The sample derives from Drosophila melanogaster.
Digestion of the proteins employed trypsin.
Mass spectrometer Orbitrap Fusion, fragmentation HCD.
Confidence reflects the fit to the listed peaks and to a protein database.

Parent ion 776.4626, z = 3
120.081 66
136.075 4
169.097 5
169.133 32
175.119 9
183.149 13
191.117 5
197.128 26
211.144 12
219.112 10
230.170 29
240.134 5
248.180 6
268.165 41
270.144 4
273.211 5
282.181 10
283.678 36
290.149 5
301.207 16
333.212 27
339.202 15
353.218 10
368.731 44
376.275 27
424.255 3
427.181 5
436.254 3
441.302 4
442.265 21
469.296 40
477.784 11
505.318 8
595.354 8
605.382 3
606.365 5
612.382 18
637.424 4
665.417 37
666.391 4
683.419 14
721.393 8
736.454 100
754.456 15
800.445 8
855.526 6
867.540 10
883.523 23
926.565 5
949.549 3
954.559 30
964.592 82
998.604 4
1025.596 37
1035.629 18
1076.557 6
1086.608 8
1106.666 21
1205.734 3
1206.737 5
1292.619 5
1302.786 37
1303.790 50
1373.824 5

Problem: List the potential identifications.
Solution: (+229.16)-APAPVAFAAPVAAPLAAPILNR
P(correct): 99%

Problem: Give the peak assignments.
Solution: 120.081 -> Imm-F; 169.097 -> internal-PA; 169.133 -> internal-PV-CO; 175.119 -> y1; 183.149 -> internal-PL-CO; 191.117 -> internal-AF-CO; 197.128 -> internal-PV; 211.144 -> internal-PL; 219.112 -> internal-AF; 230.170 -> cleaved tag; 240.134 -> internal-AAP; 268.165 -> internal-APV; 273.211 -> a1; 282.181 -> internal-APL; 290.149 -> internal-AFA; 301.207 -> b1; 339.202 -> internal-APVA; 353.218 -> internal-AAPL; 436.254 -> internal-PAPVA; 441.302 -> a3; 469.296 -> b3; 595.354 -> y5-NH3; 612.382 -> y5; 637.424 -> a5; 665.417 -> b5; 666.391 -> y6-NH3; 683.419 -> y6; 736.454 -> b6; 754.456 -> y7; 855.526 -> a7; 867.540 -> y8; 883.523 -> b7; 926.565 -> a8; 954.559 -> b8; 964.592 -> y9; 1025.596 -> b9; 1035.629 -> y10; 1106.666 -> y11; 1205.734 -> y12; 1302.786 -> y13; 1303.790 -> y13 isotope; 1373.824 -> y14

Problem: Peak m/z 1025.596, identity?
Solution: At m/z 1025.596: b9, corresponding to the first 9 residues (APAPVAFAA), charge 1+.

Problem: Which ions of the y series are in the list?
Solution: y1, y5, y6, y7, y8, y9, y10, y11, y12, y13 and y14.

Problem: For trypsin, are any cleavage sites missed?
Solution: No missed sites.